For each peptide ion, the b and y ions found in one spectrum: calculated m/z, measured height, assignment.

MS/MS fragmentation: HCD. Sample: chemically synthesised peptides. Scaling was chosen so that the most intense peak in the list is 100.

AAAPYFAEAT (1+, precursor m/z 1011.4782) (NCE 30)
120.066	7	y1
143.081	17	b2
214.119	25	b3
311.171	30	b4
474.235	50	b5
538.251	13	y5
621.303	100	b6
692.340	30	b7
798.367	57	y7
821.383	48	b8
869.404	16	y8

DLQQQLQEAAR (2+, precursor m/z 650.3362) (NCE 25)
175.119	29	y1
229.118	55	b2
246.156	34	y2
317.193	44	y3
357.177	64	b3
408.222	4	y7++
446.236	66	y4
472.251	14	y8++
485.235	31	b4
536.281	91	y9++
574.294	100	y5
592.823	7	y10++
613.294	33	b5
687.378	95	y6
726.378	24	b6
815.437	80	y7
854.437	6	b7
943.496	98	y8
983.479	6	b8
1054.516	14	b9
1071.554	16	y9
1125.553	3	b10

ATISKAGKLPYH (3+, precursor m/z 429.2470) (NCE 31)
156.077	100	y1
173.092	30	b2
208.600	4	y3++
265.142	3	y4++
319.140	11	y2
357.700	1	y6++
373.208	1	b4
393.219	5	y7++
416.193	66	y3
435.774	1	b9++
457.266	28	y8++
500.782	90	y9++
529.277	18	y4
557.324	51	y10++
572.340	1	b6
607.848	20	y11++
657.372	3	y5
714.393	19	y6
757.457	1	b8
785.430	33	y7
913.525	4	y8
1000.557	6	y9

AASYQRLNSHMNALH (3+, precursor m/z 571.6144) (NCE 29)
143.081	16	b2
156.077	100	y1
230.114	5	b3
269.161	6	y2
340.198	4	y3
361.674	4	y6++
454.241	5	y4
564.781	6	b10++
585.281	10	y5
596.804	3	y10++
630.301	4	b11++
660.833	8	y11++
687.323	17	b12++
722.841	27	b13++
742.365	13	y12++
779.383	14	b14++
785.881	45	y13++
809.372	3	y7
821.399	10	y14++
904.464	4	b8
991.496	3	b9

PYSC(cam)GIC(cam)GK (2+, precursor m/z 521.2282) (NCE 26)
147.113	3	y1
204.134	7	y2
261.123	29	b2
348.155	8	b3
364.165	14	y3
472.702	4	y8++
477.249	2	y4
508.186	2	b4
534.270	10	y5
565.208	2	b5
678.292	4	b6
694.301	13	y6
781.333	100	y7
838.322	2	b7
944.396	42	y8

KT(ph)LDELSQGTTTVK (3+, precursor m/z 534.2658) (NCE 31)
147.113	28	y1
246.181	9	y2
310.116	5	b2
347.229	12	y3
434.197	6	b7++
448.277	14	y4
538.227	14	b4
549.324	13	y5
606.346	100	y6
646.341	4	y12++
667.270	72	b5
734.404	31	y7
780.354	20	b6
821.436	38	y8

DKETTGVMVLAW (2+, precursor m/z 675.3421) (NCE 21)
205.097	100	y1
244.129	3	b2
276.134	78	y2
373.172	2	b3
389.218	22	y3
431.702	3	b8++
474.219	6	b4
481.237	23	b9++
488.287	8	y4
537.779	34	b10++
573.297	32	b11++
575.267	6	b5
619.327	26	y5
632.289	2	b6
731.357	32	b7
775.417	3	y7
862.398	13	b8
876.465	4	y8
961.466	41	b9
1074.550	52	b10
1145.587	72	b11

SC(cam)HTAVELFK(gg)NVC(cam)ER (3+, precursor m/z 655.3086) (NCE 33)
175.119	16	y1
248.070	4	b2
304.162	7	y2
385.129	9	b3
393.166	4	b7++
460.224	12	y6++
464.192	44	y3
486.177	14	b4
533.759	17	y7++
557.214	15	b5
563.261	29	y4
590.301	3	y8++
656.282	24	b6
677.304	100	y5
785.325	42	b7
898.409	27	b8
919.441	45	y6
1045.477	8	b9
1066.510	28	y7
1179.594	7	y8

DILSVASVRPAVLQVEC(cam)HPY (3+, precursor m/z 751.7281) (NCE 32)
229.118	92	b2
279.134	91	y2
342.202	18	b3
416.193	14	y3
429.234	13	b4
528.303	3	b5
576.224	16	y4
705.266	14	y5
734.872	5	y12++
784.406	9	y13++
804.334	13	y6
827.922	36	y14++
863.441	100	y15++
912.975	39	y16++
932.393	7	y7
956.491	60	y17++
1013.033	26	y18++
1045.477	6	y8
1208.700	5	b12
1312.635	8	y11

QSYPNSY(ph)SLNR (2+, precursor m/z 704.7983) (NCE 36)
175.119	25	y1
216.098	15	b2
289.162	8	y2
379.161	13	b3
402.246	5	y3
489.278	13	y4
515.721	43	y8++
597.253	3	y9++
640.769	13	y10++
732.308	11	y5
819.340	35	y6
933.383	35	y7
1030.435	100	y8
1193.499	11	y9
1280.531	5	y10

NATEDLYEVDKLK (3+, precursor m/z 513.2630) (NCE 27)
147.113	8	y1
186.087	24	b2
194.650	3	y3++
260.197	5	y2
287.135	2	b3
301.697	6	y5++
366.219	6	y6++
388.292	10	y3
447.750	22	y7++
503.319	19	y4
504.292	17	y8++
531.205	3	b5
561.806	36	y9++
602.387	27	y5
626.327	34	y10++
644.289	4	b6
676.851	100	y11++
712.369	28	y12++
731.430	29	y6
894.493	20	y7
1007.577	4	y8
1122.604	8	y9

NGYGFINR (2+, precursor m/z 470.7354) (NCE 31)
172.072	24	b2
175.119	11	y1
289.162	10	y2
335.135	13	b3
392.156	2	b4
402.246	20	y3
549.314	16	y4
606.336	100	y5
769.399	24	y6
826.421	13	y7

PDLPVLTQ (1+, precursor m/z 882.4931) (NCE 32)
147.076	30	y1
213.087	81	b2
248.124	19	y2
326.171	100	b3
361.208	17	y3
423.224	47	b4
522.292	71	b5
557.329	67	y5
635.376	32	b6